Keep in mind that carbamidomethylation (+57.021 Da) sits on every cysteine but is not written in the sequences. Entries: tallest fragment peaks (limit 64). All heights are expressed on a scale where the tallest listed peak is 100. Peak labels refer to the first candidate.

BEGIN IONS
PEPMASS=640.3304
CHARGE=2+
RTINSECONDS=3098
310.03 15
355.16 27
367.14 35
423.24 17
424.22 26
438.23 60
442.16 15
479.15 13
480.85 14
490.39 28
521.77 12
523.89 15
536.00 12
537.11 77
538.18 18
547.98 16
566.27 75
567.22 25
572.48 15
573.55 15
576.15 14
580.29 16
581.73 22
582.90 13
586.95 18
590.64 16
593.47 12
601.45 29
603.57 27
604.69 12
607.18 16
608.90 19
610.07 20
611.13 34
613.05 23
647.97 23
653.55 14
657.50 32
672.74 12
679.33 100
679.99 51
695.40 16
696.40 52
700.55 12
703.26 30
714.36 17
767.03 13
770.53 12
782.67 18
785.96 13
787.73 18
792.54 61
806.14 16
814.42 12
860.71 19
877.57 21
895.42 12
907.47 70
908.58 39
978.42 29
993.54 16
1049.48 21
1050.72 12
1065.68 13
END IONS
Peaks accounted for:
ion	m/z
y2	310.03
y3	367.14
y4	438.23
y5	566.27
y6	679.33
y7	792.54
y8	907.47
y9	978.42
y10	1049.48
b7	714.36
b4-H2O	355.16
b9-H2O	895.42
y5 isotope	567.22
y8 isotope	908.58
Best candidate: ETAAS(fo)LLQAGYK
Match confidence: 0.90
Modified residues: formylation on S5
Formula: C56H90N14O20
Calculated mass: 1278.6456 Da
Intensity explained: 37%
Bond coverage: 9 of 11
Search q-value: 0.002
Protein match: Prothrombin (F2, P00734)
Position in protein: 487-498
Taxon: Homo sapiens
Measured neutral mass: 1278.646 Da
Stretches of unproven order: E1-T2, Y11-K12

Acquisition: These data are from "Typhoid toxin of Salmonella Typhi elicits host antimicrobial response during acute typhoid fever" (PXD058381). Derived from Homo sapiens. Recorded for this sample: material: blood plasma, immunodepleted of 14 abundant proteins. Proteins were digested with trypsin. The instrument was LTQ Orbitrap Elite, and the fragmentation method was CID. Low-resolution MS/MS; allow 0.5 m/z on fragment masses.